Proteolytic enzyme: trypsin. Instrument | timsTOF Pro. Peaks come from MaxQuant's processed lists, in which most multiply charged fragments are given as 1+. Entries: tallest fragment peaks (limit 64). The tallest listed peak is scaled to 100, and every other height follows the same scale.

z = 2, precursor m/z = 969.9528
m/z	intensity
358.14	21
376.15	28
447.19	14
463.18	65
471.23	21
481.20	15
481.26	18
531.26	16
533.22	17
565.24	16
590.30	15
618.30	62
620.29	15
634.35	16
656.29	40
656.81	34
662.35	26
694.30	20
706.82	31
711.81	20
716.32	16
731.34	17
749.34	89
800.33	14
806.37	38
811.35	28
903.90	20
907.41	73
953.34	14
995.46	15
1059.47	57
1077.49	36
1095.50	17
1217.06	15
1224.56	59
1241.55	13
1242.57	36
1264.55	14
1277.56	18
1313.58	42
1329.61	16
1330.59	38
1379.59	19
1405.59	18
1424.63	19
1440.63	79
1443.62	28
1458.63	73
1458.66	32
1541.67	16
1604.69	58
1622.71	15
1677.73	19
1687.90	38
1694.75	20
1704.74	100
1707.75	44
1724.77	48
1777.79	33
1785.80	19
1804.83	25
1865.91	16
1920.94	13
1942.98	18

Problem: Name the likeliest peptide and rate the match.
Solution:
1. SVFHFMGTSTFSEYTVV (near certain, 99%)

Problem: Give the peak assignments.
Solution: 471.23: b4; 481.26: y4; 618.30: b5; 656.29: b12-H2O^2; 731.34: b6-H2O; 749.34: b6; 806.37: b7; 811.35: b14^2; 907.41: b8; 1077.49: b10-H2O; 1095.50: b10; 1224.56: b11-H2O; 1242.57: b11; 1329.61: b12; 1440.63: b13-H2O; 1458.63: b13; 1704.74: b15-H2O